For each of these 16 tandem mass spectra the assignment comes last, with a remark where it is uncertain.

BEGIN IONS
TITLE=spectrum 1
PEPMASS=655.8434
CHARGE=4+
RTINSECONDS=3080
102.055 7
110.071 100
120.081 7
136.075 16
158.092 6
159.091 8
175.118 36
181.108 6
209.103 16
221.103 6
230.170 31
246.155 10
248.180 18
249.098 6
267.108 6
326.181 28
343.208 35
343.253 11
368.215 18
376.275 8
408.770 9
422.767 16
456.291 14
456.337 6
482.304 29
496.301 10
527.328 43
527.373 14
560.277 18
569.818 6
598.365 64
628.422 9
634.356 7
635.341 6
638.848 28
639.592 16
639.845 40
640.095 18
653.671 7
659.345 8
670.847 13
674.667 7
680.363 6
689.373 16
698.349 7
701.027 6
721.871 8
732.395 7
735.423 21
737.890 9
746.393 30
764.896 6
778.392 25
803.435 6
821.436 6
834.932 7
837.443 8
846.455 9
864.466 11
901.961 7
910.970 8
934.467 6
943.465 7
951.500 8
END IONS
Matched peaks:
175.118	y1
246.155	y2
343.208	y3
456.291	y4
527.328	y5
598.365	y6
735.423	y7
368.215	y7++
864.466	y8
951.500	y9
422.767	b3++
496.301	b4++
569.818	b5++
670.847	b7++
778.392	b9++
834.932	b10++
674.667	b13+++
698.349	b14+++
158.092	y1-NH3
326.181	y3-NH3
846.455	y8-H2O
934.467	y9-NH3
639.592	precursor-CH4SO++++
181.108	internal HA-CO
209.103	internal HA
249.098	internal EH-H2O
267.108	internal EH
102.055	imm(E)
110.071	imm(H)
120.081	imm(F)
230.170	intact tag
639.845	precursor-CH4SO++++ isotope
640.095	precursor-CH4SO++++ 2nd isotope
Call: [+229.1629]-K[+229.1629]QEFM[+15.9949]SDTNLSEHAAIPAR with an M+1 precursor - firm
Mods: a TMT 6/10/11-plex tag on the N-terminus, a TMT 6/10/11-plex tag on K1 and oxidation on M5 | Calculated monoisotopic mass: 2618.3528 Da | Measured neutral mass: 2619.344 Da (M+1 peak)

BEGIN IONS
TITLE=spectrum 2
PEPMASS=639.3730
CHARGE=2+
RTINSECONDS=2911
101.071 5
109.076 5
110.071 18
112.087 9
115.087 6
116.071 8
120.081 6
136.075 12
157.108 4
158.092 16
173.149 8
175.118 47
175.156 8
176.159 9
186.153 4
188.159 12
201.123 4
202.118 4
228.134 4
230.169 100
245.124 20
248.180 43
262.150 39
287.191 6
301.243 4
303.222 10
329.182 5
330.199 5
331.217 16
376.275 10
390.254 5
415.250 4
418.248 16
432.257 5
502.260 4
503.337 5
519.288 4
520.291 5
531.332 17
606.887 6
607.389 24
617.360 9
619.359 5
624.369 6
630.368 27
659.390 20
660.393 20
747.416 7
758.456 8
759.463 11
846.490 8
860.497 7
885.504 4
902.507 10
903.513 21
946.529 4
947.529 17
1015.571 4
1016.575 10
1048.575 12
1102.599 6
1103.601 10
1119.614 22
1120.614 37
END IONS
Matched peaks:
175.118	y1
262.150	y2
432.257	y4
519.288	y5
946.529	y9
331.217	b1
418.248	b2
531.332	b3
659.390	b4
758.456	b5
902.507	b7
157.108	y1-H2O
158.092	y1-NH3
245.124	y2-NH3
502.260	y5-NH3
303.222	a1
390.254	a2
503.337	a3
329.182	internal SIQ
101.071	imm(Q)
112.087	imm(R-NH3)
230.169	intact tag
520.291	y5 isotope
660.393	b4 isotope
759.463	b5 isotope
903.513	b7 isotope
947.529	y9 isotope
Call: [+229.1629]-TSIQVSGISR with an M+1 precursor - firm
Mods: a TMT 6/10/11-plex tag on the N-terminus | Calculated monoisotopic mass: 1275.7350 Da | Measured neutral mass: 1276.731 Da (M+1 peak)

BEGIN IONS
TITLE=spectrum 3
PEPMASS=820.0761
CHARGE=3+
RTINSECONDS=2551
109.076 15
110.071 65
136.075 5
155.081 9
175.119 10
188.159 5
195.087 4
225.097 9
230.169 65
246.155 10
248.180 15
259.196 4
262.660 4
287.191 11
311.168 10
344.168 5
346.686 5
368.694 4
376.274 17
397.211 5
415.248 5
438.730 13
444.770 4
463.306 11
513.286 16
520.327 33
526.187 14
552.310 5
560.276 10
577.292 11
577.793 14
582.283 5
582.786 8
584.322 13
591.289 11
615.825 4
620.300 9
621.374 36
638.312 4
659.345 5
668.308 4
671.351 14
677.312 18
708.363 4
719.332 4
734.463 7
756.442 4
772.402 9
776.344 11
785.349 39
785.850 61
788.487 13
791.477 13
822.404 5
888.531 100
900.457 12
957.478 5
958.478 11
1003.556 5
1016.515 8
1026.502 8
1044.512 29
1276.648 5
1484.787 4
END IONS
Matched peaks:
376.274	y1
463.306	y2
520.327	y3
621.374	y4
734.463	y5
791.477	y6
888.531	y7
444.770	y7++
1003.556	y8
1276.648	y11
287.191	b1
513.286	b3
584.322	b4
671.351	b5
772.402	b6
900.457	b7
957.478	b8
1044.512	b9
591.289	b10++
677.312	b12++
785.349	b14++
1026.502	b9-H2O
582.283	b10-H2O++
668.308	b12-H2O++
776.344	b14-H2O++
259.196	a1
1016.515	a9
155.081	internal PG
195.087	internal HG
225.097	internal SH
110.071	imm(H)
230.169	intact tag
582.786	b10-H2O++ isotope
785.850	b14++ isotope
958.478	b8 isotope
Call: [+229.1629]-GPEASTQGSHGDTDPGLTGSK[+229.1629] with an M+1 precursor - good
Mods: a TMT 6/10/11-plex tag on the N-terminus and a TMT 6/10/11-plex tag on K21 | Calculated monoisotopic mass: 2456.2185 Da | Measured neutral mass: 2457.206 Da (M+1 peak)

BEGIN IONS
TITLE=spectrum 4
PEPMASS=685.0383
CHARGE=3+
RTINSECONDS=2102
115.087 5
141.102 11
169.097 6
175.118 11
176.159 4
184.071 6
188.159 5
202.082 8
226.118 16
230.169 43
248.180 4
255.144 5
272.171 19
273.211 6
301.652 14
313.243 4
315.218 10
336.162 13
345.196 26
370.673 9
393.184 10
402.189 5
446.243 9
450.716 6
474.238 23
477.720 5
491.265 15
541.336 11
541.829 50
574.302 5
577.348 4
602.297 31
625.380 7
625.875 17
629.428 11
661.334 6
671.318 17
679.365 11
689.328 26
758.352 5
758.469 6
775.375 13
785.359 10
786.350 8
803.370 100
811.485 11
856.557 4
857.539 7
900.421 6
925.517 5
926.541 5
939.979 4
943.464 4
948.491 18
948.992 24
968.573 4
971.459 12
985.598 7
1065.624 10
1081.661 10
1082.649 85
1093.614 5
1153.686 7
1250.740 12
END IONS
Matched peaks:
175.118	y1
272.171	y2
629.428	y3
315.218	y3++
758.469	y4
857.539	y5
985.598	y6
1082.649	y7
541.829	y7++
1153.686	y8
577.348	y8++
1250.740	y9
625.875	y9++
345.196	b1
474.238	b2
602.297	b3
689.328	b4
803.370	b5
900.421	b6
971.459	b7
255.144	y2-NH3
968.573	y6-NH3
1065.624	y7-NH3
671.318	b4-H2O
785.359	b5-H2O
786.350	b5-NH3
446.243	a2
574.302	a3
661.334	a4
775.375	a5
943.464	a7
679.365	precursor-NH3+++
141.102	internal PA-CO
169.097	internal PA
184.071	internal SN-H2O
202.082	internal SN
226.118	internal PQ
811.485	internal PQVQ[+0.9840]K[+229.1629]
230.169	intact tag
Call: [+229.1629]-DEQSNPAPQVQ[+0.9840]K[+229.1629]PR - firm
Mods: a TMT 6/10/11-plex tag on the N-terminus, deamidation on Q11 and a TMT 6/10/11-plex tag on K12 | Calculated monoisotopic mass: 2052.1006 Da | Mass error: -3.6 ppm | Measured neutral mass: 2052.093 Da

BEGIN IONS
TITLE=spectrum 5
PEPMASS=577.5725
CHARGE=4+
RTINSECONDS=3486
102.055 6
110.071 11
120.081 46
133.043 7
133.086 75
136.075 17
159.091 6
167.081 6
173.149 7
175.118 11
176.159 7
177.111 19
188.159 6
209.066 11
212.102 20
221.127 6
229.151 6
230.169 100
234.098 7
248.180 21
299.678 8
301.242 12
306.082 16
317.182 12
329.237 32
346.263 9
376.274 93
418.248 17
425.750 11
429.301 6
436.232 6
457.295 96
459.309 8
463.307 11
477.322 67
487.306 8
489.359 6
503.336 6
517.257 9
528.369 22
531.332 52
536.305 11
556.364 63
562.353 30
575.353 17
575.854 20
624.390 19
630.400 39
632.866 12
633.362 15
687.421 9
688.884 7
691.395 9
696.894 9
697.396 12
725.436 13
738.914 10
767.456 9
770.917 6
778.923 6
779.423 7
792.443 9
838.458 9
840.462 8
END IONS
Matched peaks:
376.274	y1
562.353	y2
691.395	y3
792.443	y4
575.353	y5++
632.866	y6++
696.894	y7++
329.237	b1
457.295	b2
556.364	b3
767.456	b5
301.242	a1
429.301	a2
528.369	a3
102.055	imm(E)
159.091	imm(W)
230.169	intact tag
575.854	y5++ isotope
633.362	y6++ isotope
697.396	y7++ isotope
Call: [+229.1629]-VQVPNM[+15.9949]QDK[+229.1629]TEWK[+229.1629] with an M+1 precursor - firm
Mods: a TMT 6/10/11-plex tag on the N-terminus, oxidation on M6, a TMT 6/10/11-plex tag on K9 and a TMT 6/10/11-plex tag on K13 | Calculated monoisotopic mass: 2305.2709 Da | Measured neutral mass: 2306.261 Da (M+1 peak)

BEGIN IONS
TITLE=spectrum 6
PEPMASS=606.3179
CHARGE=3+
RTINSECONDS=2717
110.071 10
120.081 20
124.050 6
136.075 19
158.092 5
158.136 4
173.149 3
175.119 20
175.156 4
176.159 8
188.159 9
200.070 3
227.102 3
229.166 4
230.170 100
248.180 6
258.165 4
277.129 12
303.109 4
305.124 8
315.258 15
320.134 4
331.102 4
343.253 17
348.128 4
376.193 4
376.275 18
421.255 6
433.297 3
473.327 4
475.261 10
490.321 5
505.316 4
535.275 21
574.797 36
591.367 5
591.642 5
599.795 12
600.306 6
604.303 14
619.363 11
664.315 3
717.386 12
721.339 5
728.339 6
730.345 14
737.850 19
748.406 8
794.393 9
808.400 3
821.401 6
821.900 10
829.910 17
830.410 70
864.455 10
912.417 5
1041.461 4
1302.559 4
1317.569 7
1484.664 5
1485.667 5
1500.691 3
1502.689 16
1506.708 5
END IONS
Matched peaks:
376.275	y1
535.275	y7++
599.795	y8++
664.315	y9++
737.850	y10++
343.253	b1
490.321	b2
619.363	b3
748.406	b4
315.258	a1
591.367	a3
120.081	imm(F)
230.170	intact tag
Call: [+229.1629]-IFEEQGQTQEK[+229.1629], carrying a sodium ion in place of a proton (+21.982 Da) at an undetermined site - good
Measured neutral mass: 1815.932 Da

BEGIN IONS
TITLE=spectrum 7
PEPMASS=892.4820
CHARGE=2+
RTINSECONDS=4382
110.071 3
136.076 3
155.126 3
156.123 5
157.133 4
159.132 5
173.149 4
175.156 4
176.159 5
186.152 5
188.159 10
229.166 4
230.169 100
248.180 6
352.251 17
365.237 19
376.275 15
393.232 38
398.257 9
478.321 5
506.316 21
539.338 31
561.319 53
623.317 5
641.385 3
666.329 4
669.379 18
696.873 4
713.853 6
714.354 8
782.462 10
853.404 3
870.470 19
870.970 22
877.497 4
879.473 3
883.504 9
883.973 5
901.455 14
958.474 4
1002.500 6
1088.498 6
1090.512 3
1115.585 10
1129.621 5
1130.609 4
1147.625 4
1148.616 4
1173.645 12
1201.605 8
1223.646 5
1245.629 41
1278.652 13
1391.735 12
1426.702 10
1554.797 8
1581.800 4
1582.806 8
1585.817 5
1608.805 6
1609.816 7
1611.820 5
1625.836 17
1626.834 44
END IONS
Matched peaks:
376.275	y1
539.338	y2
901.455	y5
1002.500	y6
1115.585	y7
1278.652	y8
1391.735	y9
393.232	b1
506.316	b2
669.379	b3
782.462	b4
883.504	b5
1245.629	b8
365.237	a1
478.321	a2
641.385	a3
883.973	precursor-NH3++
136.076	imm(Y)
230.169	intact tag
Call: [+229.1629]-YLYLTPQDYK[+229.1629] plus a sodium ion in place of a proton (+21.982 Da), site not determined - good
Measured neutral mass: 1782.949 Da

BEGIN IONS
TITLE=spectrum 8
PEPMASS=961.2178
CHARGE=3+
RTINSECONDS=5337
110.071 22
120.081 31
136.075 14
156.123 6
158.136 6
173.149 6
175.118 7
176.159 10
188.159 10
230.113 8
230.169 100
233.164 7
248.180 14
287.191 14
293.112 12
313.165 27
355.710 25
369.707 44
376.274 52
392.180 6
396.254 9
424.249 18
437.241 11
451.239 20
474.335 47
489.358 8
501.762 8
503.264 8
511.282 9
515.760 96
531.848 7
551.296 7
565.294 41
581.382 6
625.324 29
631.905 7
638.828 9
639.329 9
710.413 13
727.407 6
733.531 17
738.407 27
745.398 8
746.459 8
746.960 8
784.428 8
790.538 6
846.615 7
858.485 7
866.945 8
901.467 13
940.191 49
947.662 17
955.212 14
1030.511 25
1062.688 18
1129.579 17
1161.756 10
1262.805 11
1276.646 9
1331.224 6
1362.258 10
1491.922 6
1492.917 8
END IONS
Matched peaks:
376.274	y1
733.531	y2
846.615	y3
947.662	y4
474.335	y4++
1062.688	y5
531.848	y5++
1161.756	y6
581.382	y6++
1262.805	y7
631.905	y7++
1491.922	y9
746.459	y9++
287.191	b1
424.249	b2
511.282	b3
625.324	b4
313.165	b4++
738.407	b5
369.707	b5++
901.467	b6
451.239	b6++
1030.511	b7
515.760	b7++
1129.579	b8
565.294	b8++
1276.646	b9
638.828	b9++
396.254	a2
710.413	a5
955.212	precursor-NH3+++
230.113	internal TQ
293.112	internal YE
392.180	internal YEV
110.071	imm(H)
120.081	imm(F)
136.075	imm(Y)
230.169	intact tag
639.329	b9++ isotope
746.960	y9++ isotope
1492.917	y9 isotope
Call: [+229.1629]-GHSNIYEVFLTQTVDTLK[+229.1629]K[+229.1629] with an M+1 precursor - firm
Mods: a TMT 6/10/11-plex tag on the N-terminus, a TMT 6/10/11-plex tag on K18 and a TMT 6/10/11-plex tag on K19 | Calculated monoisotopic mass: 2879.6365 Da | Measured neutral mass: 2880.632 Da (M+1 peak)

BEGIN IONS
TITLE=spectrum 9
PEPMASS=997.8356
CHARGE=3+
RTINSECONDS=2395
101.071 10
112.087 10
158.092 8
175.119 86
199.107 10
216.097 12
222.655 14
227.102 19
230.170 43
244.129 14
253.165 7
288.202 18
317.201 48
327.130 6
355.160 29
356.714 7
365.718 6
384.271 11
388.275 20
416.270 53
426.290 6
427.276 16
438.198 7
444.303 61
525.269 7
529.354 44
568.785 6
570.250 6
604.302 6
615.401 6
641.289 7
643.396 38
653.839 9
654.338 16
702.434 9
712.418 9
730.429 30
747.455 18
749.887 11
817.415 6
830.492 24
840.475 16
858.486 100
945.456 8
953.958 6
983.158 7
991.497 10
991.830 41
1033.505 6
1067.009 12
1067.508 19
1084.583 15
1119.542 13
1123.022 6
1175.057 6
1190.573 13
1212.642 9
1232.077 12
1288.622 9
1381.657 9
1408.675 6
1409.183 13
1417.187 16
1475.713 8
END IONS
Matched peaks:
175.119	y1
444.303	y3
222.655	y3++
525.269	y9++
568.785	y10++
604.302	y11++
653.839	y12++
953.958	y18++
1067.009	y20++
317.201	b1
416.270	b2
529.354	b3
643.396	b4
730.429	b5
858.486	b6
1084.583	b8
1212.642	b9
158.092	y1-NH3
426.290	y3-H2O
427.276	y3-NH3
817.415	y7-NH3
1119.542	y10-NH3
1190.573	y11-NH3
1475.713	y14-NH3
712.418	b5-H2O
840.475	b6-H2O
388.275	a2
615.401	a4
702.434	a5
830.492	a6
991.497	precursor-H2O+++
991.830	precursor-NH3+++
199.107	internal PE-CO
216.097	internal SQ
227.102	internal PE
355.160	internal QPE
570.250	internal PEQTN
641.289	internal PEQTNA
101.071	imm(Q)
112.087	imm(R-NH3)
230.170	intact tag
654.338	y12++ isotope
1067.508	y20++ isotope
Call: [+229.1629]-SVLNSQPEQTNAGEVASSQSSTDLRR with an M+1 precursor - firm
Mods: a TMT 6/10/11-plex tag on the N-terminus | Calculated monoisotopic mass: 2989.4904 Da | Measured neutral mass: 2990.485 Da (M+1 peak)

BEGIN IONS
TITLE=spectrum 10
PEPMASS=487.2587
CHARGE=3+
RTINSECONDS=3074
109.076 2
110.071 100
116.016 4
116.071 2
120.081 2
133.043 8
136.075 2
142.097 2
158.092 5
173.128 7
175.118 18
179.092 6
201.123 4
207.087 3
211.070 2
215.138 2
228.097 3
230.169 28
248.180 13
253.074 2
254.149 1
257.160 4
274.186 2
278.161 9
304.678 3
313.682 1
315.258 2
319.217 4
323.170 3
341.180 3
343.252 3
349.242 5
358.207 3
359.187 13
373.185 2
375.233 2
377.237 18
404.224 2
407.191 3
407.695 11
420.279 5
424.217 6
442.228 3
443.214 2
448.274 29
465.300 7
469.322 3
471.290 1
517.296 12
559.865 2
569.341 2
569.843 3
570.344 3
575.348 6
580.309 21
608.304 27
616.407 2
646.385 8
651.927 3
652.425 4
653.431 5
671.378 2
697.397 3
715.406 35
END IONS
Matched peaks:
175.118	y1
274.186	y2
375.233	y3
575.348	y5
646.385	y6
715.406	y7
358.207	y7++
377.237	b1
448.274	b2
608.304	b3
373.185	b4++
407.695	b5++
443.214	b6++
158.092	y1-NH3
257.160	y2-NH3
471.290	y4-NH3
697.397	y7-H2O
349.242	a1
420.279	a2
580.309	a3
173.128	internal SL-CO
179.092	internal HS[-18.0106]-CO
201.123	internal SL
207.087	internal HS[-18.0106]
215.138	internal LT
228.097	internal S[-18.0106]AS
341.180	internal S[-18.0106]ASL
110.071	imm(H)
120.081	imm(F)
133.043	imm(C(cam))
230.169	intact tag
Call: [+229.1629]-FAC[+57.0215]HS[-18.0106]ASLTVR - good
Mods: a TMT 6/10/11-plex tag on the N-terminus, carbamidomethylation on C3 and dehydration on S5 | Calculated monoisotopic mass: 1458.7605 Da | Mass error: -4.2 ppm | Measured neutral mass: 1458.754 Da

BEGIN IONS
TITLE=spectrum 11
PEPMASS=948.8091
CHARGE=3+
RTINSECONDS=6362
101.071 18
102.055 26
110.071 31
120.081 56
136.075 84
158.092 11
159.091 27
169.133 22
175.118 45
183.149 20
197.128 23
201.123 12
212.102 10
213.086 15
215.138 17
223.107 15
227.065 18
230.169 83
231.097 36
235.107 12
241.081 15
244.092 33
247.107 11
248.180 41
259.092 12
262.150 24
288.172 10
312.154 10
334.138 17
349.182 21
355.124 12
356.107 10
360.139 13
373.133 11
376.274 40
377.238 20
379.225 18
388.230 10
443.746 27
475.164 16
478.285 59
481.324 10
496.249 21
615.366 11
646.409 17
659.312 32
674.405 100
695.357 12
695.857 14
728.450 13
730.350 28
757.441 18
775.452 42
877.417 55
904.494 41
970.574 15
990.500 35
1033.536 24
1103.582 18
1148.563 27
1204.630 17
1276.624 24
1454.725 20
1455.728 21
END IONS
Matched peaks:
175.118	y1
262.150	y2
349.182	y3
496.249	y4
659.312	y5
730.350	y6
877.417	y7
990.500	y8
1103.582	y9
1204.630	y10
1454.725	y12
377.238	b1
478.285	b2
674.405	b4
775.452	b5
904.494	b6
1033.536	b7
1148.563	b8
1276.624	b9
158.092	y1-NH3
757.441	b5-H2O
646.409	a4
169.133	internal PV-CO
197.128	internal PV
201.123	internal VT
213.086	internal TE-H2O
215.138	internal TL
231.097	internal TE
235.107	internal AY
241.081	internal EE-H2O
244.092	internal DQ
259.092	internal EE
355.124	internal EDQ-H2O
360.139	internal TEE
373.133	internal EDQ
475.164	internal TEED
101.071	imm(Q)
102.055	imm(E)
120.081	imm(F)
136.075	imm(Y)
230.169	intact tag
1455.728	y12 isotope
Call: [+229.1629]-FTPVTEEDQISYTLLFAYFSSR with an M+1 precursor - firm
Mods: a TMT 6/10/11-plex tag on the N-terminus | Calculated monoisotopic mass: 2842.4268 Da | Measured neutral mass: 2843.405 Da (M+1 peak)

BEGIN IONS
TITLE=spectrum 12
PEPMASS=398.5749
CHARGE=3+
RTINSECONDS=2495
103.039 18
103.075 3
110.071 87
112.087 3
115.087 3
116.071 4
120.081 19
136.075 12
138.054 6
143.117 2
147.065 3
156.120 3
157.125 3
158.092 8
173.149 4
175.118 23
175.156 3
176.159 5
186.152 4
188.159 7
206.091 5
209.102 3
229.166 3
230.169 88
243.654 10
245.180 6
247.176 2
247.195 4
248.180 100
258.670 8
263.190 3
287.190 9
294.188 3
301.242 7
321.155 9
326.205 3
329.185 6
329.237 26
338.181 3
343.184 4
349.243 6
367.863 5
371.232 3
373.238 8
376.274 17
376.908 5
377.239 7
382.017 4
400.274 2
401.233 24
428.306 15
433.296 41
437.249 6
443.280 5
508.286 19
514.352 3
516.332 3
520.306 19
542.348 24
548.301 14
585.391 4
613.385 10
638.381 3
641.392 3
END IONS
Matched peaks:
376.274	y1
433.296	y2
329.237	b1
428.306	b2
542.348	b3
613.385	b4
516.332	y3-CH4SO
301.242	a1
514.352	a3
585.391	a4
376.908	precursor-CH4SO+++
230.169	intact tag
377.239	precursor-CH4SO+++ isotope
Call: [+229.1629]-VVNAM[+15.9949]GK[+229.1629] with an M+1 precursor - firm
Mods: a TMT 6/10/11-plex tag on the N-terminus, oxidation on M5 and a TMT 6/10/11-plex tag on K7 | Calculated monoisotopic mass: 1191.7051 Da | Measured neutral mass: 1192.703 Da (M+1 peak)

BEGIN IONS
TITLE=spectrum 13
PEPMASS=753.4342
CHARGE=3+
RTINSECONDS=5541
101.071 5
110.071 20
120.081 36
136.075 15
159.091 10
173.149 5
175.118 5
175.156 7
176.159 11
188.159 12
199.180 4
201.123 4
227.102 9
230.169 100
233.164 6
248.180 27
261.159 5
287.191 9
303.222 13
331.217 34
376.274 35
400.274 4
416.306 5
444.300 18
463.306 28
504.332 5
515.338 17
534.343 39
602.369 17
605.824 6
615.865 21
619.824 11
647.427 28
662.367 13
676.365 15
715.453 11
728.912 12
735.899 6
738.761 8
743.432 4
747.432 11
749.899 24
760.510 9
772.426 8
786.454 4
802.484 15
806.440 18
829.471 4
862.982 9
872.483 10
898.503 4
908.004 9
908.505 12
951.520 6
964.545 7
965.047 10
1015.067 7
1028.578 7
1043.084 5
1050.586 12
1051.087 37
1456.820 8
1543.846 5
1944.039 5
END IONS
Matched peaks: -
Call: unidentified
Measured neutral mass: 2257.281 Da

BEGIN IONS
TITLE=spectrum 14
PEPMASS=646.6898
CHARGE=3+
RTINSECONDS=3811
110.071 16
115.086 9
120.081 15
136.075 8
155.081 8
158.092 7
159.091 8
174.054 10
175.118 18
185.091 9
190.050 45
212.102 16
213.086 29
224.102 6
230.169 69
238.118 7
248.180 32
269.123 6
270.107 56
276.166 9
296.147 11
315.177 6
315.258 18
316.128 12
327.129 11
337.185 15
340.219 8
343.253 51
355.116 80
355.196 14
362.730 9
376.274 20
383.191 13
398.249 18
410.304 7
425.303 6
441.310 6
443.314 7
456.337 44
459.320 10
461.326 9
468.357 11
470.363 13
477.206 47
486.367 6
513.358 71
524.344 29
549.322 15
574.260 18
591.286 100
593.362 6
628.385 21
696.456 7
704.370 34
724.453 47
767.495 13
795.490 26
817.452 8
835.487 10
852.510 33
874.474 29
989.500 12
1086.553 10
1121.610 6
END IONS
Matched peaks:
175.118	y1
276.166	y2
591.286	y4
296.147	y4++
704.370	y5
817.452	y6
874.474	y7
989.500	y8
1086.553	y9
343.253	b1
456.337	b2
513.358	b3
724.453	b5
795.490	b6
852.510	b7
1121.610	b10
158.092	y1-NH3
477.206	y3-NH3
574.260	y4-NH3
835.487	b7-NH3
315.258	a1
696.456	a5
767.495	a6
155.081	internal GP
185.091	internal PD-CO
212.102	internal PN
213.086	internal PD
269.123	internal GPN
270.107	internal GPD
316.128	internal PW[+31.9898]
327.129	internal GPDG
383.191	internal PDGL
159.091	imm(W)
230.169	intact tag
Call: [+229.1629]-LLGPNAGPDGLIPW[+31.9898]TR - good
Mods: a TMT 6/10/11-plex tag on the N-terminus and dioxidation on W14 | Calculated monoisotopic mass: 1937.0574 Da | Mass error: -5.0 ppm | Measured neutral mass: 1937.048 Da

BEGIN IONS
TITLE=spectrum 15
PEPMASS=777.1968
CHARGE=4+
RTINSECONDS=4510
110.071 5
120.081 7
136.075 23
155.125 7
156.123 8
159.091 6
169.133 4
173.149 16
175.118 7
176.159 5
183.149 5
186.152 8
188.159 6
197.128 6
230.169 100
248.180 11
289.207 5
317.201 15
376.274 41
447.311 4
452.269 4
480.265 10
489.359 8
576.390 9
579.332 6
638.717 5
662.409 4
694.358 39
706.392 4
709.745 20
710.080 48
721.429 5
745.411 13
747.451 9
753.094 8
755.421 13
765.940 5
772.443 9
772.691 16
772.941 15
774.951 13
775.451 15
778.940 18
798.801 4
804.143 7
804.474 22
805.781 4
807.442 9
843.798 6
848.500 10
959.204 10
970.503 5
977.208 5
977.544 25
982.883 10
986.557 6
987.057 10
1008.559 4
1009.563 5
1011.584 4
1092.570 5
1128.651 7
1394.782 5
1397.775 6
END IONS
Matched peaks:
376.274	y1
489.359	y2
576.390	y3
747.451	y5
848.500	y6
977.544	y7
1092.570	y8
774.951	y10++
804.143	y15+++
317.201	b1
480.265	b2
579.332	b3
694.358	b4
807.442	b5
970.503	b6
709.745	b12+++
765.940	y10-H2O++
289.207	a1
452.269	a2
772.443	precursor-NH3++++
136.075	imm(Y)
230.169	intact tag
710.080	b12+++ isotope
772.691	precursor-NH3++++ isotope
772.941	precursor-NH3++++ 2nd isotope
775.451	y10++ isotope
804.474	y15+++ isotope
Call: [+229.1629]-SYVDLYLK[+229.1629]DK[+229.1629]VDETGNSLK[+229.1629] with an M+2 precursor - firm
Mods: a TMT 6/10/11-plex tag on the N-terminus, a TMT 6/10/11-plex tag on K8, a TMT 6/10/11-plex tag on K10 and a TMT 6/10/11-plex tag on K19 | Calculated monoisotopic mass: 3102.7624 Da | Measured neutral mass: 3104.758 Da (M+2 peak)

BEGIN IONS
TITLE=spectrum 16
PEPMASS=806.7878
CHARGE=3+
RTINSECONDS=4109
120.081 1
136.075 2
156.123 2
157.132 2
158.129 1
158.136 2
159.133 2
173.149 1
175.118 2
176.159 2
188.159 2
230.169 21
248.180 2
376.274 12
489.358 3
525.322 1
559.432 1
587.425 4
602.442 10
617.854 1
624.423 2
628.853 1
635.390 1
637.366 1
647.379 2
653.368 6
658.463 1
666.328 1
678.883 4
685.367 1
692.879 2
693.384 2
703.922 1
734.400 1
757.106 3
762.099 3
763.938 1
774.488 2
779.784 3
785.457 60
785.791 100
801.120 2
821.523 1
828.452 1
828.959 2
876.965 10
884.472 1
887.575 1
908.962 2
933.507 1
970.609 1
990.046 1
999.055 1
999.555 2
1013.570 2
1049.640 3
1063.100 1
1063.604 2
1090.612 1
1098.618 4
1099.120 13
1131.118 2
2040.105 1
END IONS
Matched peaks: -
Call: no reliable match
Measured neutral mass: 2417.342 Da

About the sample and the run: Species of origin: Mus musculus. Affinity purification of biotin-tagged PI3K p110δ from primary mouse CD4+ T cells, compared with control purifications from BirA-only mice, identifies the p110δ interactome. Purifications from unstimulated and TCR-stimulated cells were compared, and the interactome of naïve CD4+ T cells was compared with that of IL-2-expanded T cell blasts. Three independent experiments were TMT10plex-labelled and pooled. The sample: material: CD4+ T cell blasts; extract: streptavidin affinity purification; mixed: p110δ-AviTag vs control pull-down, unstimulated vs TCR-stimulated. The protein sample was treated with trypsin for digestion. Fragmentation was carried out by HCD, with Q Exactive Plus as the instrument.